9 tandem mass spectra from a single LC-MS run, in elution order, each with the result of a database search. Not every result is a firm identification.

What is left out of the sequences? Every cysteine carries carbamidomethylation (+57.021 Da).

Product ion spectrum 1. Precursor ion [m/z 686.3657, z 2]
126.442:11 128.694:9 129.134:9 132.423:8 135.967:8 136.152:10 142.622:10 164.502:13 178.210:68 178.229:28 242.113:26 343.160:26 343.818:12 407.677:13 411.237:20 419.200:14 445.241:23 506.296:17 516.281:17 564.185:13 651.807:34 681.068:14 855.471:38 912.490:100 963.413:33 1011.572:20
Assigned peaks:
ion	m/z
y5+	445.241
y6+ +A	516.281
y8+ +PK(gg)	855.471
y9+ +G	912.490
y10+ +V	1011.572
b3-H2O+	242.113
b4-H2O+	343.160
int PK(gg)A	411.237
Top hit: TSATVGPK(gg)APSGGK [0.90]

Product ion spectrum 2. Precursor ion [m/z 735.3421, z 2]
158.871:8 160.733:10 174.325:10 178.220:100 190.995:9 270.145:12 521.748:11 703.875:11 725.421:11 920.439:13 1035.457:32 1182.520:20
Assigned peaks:
ion	m/z
y7+	920.439
y8+ +D	1035.457
y9+ +F	1182.520
b3-H2O+	270.145
Top hit: SSIFDADEEK(gg)SK [0.85]; SSIFDADEEKSK(gg) [0.05]
The doubt is over which residue is modified.

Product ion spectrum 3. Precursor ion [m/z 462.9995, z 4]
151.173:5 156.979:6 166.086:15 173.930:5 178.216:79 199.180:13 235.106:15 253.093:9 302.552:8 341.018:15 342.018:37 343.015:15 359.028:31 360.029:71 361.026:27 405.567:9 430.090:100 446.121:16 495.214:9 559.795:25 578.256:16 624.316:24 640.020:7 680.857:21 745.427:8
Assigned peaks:
ion	m/z
y8++	559.795
y9++ +E	624.316
y10++ +L	680.857
a2+	199.180
Top hit: LIDFLECGK(gg)TNLRR [0.60]

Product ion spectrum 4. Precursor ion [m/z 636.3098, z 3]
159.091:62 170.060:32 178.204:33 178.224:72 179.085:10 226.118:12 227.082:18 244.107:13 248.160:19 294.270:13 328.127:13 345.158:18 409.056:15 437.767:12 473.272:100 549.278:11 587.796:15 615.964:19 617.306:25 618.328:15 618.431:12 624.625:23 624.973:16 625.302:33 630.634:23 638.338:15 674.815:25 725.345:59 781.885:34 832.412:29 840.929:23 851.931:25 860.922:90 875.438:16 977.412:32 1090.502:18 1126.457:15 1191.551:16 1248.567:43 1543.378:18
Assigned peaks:
ion	m/z
y2+ +TK	248.160
y4+ +PQ	473.272
y7+ +MRD	875.438
y10++ +CVV	617.306
y11++ +D	674.815
y12++ +T	725.345
y13++ +L	781.885
y14++ +T	832.412
y15++ +G	860.922
b2+ +WG	244.107
b3+ +T	345.158
precursor-NH3+++	630.634
int PQ	226.118
imm. W	159.091
Top hit: WGTLTDCVVMRDPQTK [0.99]

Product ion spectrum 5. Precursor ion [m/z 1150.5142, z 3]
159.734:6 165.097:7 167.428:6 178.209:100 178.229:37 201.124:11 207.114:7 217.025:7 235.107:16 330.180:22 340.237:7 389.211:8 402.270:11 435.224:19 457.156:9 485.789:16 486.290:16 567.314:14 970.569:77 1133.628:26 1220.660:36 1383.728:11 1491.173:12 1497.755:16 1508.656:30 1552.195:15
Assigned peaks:
ion	m/z
y4+	402.270
y8+	970.569
y8++	485.789
y9+ +Y	1133.628
y9++	567.314
y10+ +S	1220.660
y11+ +Y	1383.728
y12+ +N	1497.755
b2+ +FS	235.107
b4+ +IS	435.224
b3-H2O+	330.180
a2+	207.114
int SI	201.124
int PDED	457.156
y8++ iso1	486.290
Top hit: FSISPDEDSSSYSSNSDFNYSYPTK(gg)QAALK [0.90]

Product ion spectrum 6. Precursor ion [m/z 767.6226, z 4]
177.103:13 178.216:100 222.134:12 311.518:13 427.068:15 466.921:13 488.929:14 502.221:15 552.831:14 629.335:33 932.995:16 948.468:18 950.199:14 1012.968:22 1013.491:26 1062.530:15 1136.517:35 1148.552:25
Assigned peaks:
ion	m/z
y16++	948.468
y17++ +E	1012.968
y18++ +V	1062.530
y20++ +AT	1148.552
a2+	177.103
Top hit: GFGFVTYATVEEVDAAM(ox)NARPHK(gg)VDGR [0.60]

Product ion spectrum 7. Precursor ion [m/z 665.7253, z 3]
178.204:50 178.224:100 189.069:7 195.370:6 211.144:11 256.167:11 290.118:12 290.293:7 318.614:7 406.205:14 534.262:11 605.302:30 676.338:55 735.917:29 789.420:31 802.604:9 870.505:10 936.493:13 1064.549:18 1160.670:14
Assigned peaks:
ion	m/z
y10+	1160.670
y13++ +PNV	735.917
y16++ +VGL	870.505
b3+ +VGV	256.167
Top hit: VGVVGLPNVGK(gg)SSLINSLK [0.40]; VGVVGLPNVGKSSLINSLK(gg) [0.20]
The doubt is over which residue is modified.

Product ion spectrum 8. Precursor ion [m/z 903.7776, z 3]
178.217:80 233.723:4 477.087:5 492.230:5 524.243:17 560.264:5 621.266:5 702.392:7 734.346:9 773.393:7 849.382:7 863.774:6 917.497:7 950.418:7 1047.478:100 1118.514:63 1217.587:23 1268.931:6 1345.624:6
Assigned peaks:
ion	m/z
y4+	492.230
y5+ +E	621.266
y6+ +I	734.346
y7+ +D	849.382
y8+ +T	950.418
y9+ +P	1047.478
y9++	524.243
y10+ +A	1118.514
y11+ +V	1217.587
y12+ +Q	1345.624
b7-NH3+	917.497
Top hit: QFAK(gg)FVVDLSDQVAPTDIEEGMR [0.90]

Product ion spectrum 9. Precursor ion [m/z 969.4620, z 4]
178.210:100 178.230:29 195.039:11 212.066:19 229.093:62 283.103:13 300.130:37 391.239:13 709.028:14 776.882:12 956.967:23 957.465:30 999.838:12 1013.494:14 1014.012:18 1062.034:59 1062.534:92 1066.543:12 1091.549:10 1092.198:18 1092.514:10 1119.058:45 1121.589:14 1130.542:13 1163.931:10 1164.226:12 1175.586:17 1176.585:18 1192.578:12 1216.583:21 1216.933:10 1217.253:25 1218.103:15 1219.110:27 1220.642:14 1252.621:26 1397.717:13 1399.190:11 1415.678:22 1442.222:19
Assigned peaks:
ion	m/z
y3+ +MLK	391.239
y9+	1066.543
y11+ +GE	1252.621
y12+ +Y	1415.678
y13++ +H	776.882
y17++	956.967
y18++ +L	1013.494
y19++ +P	1062.034
y20++ +N	1119.058
y21++ +I	1175.586
y22++ +S	1219.110
y24++ +DK(gg)	1397.717
y28+++	1091.549
y31+++ +STD	1192.578
b2+ +NN	229.093
b3+ +A	300.130
b2-NH3+	212.066
b3-NH3+	283.103
y17++ iso1	957.465
y19++ iso1	1062.534
Top hit: NNASTDYDLSDK(gg)SINPLGGFVHYGEVTNDFVMLK [0.90]

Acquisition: The sample is from Homo sapiens. Sample details: strain: HEK293T; material: cells; genotype: mysterin ATPase mutant (K2426A/K2775A) overexpression; extract: K-ε-GG ubiquitin remnant peptide enrichment. Digestion: trypsin. The instrument was Orbitrap Fusion Lumos, and the fragmentation method was HCD.